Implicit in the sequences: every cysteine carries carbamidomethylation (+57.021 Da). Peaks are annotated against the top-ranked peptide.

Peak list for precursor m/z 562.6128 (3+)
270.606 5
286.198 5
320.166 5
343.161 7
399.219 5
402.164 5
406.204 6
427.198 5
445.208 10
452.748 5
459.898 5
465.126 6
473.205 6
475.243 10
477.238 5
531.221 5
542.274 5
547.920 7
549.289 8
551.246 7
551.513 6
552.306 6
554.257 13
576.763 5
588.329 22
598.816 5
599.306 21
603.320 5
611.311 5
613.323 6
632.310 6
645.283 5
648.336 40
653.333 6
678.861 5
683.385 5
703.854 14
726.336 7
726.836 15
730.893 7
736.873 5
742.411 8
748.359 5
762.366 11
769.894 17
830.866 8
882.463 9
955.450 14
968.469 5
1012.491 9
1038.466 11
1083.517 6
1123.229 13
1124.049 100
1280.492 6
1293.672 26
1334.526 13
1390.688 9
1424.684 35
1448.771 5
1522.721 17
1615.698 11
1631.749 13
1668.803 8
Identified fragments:
m/z 648.336: y5
m/z 406.204: y6²⁺ +Y
m/z 1424.684: y12
m/z 769.894: y13²⁺ +N
m/z 703.854: y12-H2O²⁺
m/z 473.205: b4-NH3
Candidates:
* FNEVGKEAYQMLEK, probability 0.90
PTMs: none
Elemental formula: C75H116N18O24S
Matched intensity: 17%
From protein: Isopenicillin N synthase (SAMN05444388_110146, A0A1M5SVI7)

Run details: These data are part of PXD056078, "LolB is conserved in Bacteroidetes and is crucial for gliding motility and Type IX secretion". The specimen is from Flavobacterium johnsoniae. The proteins had been digested by trypsin. Instrument = timsTOF Pro.